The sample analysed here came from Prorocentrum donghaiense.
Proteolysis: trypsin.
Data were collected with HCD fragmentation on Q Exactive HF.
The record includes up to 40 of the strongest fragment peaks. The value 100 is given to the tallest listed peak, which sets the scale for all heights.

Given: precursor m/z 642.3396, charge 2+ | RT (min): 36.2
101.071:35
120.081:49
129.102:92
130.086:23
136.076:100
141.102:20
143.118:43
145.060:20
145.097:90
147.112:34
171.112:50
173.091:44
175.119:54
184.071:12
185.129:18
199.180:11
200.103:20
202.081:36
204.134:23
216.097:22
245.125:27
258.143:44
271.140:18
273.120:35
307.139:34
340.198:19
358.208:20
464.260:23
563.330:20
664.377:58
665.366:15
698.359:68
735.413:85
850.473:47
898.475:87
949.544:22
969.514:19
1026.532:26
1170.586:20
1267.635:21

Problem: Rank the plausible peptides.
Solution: LGSGAYATVAAFR [near certain, 99%]

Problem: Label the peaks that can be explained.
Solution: 120.08 imm. F, 136.08 imm. Y, 143.12 a2, 145.06 int GS, 145.10 int AT-CO, 171.11 b2, 173.09 int AT, 175.12 y1, 184.07 int GSG-H2O, 202.08 int GSG, 216.10 int SGA, 258.14 b3, 273.12 int GSGA, 464.26 y4, 563.33 y5, 664.38 y6, 735.41 y7, 898.48 y8, 969.51 y9, 1026.53 y10, 1170.59 y12

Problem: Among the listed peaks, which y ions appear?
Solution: y1, y4, y5, y6, y7, y8, y9, y10 and y12.

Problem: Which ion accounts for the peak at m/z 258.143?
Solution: The ion b3 accounts for m/z 258.143: the first 3 residues (LGS), charge 1+.

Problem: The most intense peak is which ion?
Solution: mz=136.076; ion=imm. Y; description=the immonium ion of tyrosine

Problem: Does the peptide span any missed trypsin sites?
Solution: Zero.